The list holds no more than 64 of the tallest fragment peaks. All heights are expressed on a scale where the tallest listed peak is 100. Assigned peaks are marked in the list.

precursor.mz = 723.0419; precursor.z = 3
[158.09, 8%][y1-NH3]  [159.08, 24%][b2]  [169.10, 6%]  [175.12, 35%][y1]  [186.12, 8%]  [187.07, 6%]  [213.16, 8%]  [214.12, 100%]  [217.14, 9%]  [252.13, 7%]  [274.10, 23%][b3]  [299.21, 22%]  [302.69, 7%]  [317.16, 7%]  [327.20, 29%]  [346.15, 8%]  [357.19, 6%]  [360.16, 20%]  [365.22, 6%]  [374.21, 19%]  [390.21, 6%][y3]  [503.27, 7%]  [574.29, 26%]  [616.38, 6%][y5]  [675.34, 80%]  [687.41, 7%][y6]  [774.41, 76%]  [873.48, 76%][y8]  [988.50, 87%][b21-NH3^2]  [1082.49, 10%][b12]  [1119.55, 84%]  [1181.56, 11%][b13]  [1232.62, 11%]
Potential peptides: {"SADAGGGPRPSEVLGEAILQSR": "high"}
Modifications: none
Formula: C90H151N29O33
Explained intensity: 35%
Precursor neutral mass: 2166.104 Da
Residues whose order the peaks leave open: S1-A2, A4-E12, G15-E16, Q20-S21

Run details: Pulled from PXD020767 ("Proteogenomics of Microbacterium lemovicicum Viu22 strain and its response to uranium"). Species: Microbacterium sp. LEw-1055. Shotgun proteomics of the bacterium Microbacterium lemovicicum Viu22 exposed to 10 µM uranyl nitrate versus an untreated control, sampled at 30 min, 4 h and 24 h. Proteins were identified against a database derived from the strain's complete genome. Sample details: strain: Viu22. Digestion: trypsin. The peptides were measured on Q Exactive HF.